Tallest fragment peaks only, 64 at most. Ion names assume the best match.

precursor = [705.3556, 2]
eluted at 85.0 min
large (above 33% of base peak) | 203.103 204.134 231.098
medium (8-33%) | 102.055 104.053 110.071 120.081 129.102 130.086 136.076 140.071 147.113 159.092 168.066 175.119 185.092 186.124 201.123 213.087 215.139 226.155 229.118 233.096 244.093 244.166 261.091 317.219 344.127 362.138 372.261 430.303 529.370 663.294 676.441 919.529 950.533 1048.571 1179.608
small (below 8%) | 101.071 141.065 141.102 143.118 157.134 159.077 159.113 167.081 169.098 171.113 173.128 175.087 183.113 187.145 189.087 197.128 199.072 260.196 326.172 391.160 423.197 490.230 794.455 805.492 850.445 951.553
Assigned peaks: -
Plausible peptides: unassigned
Observed mass: 1408.697 Da

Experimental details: The study covers Homo sapiens and Mus musculus. Conditions of this sample: material: pancreatic islets. For digestion, trypsin was used. Acquisition details: instrument Q Exactive, fragmentation HCD.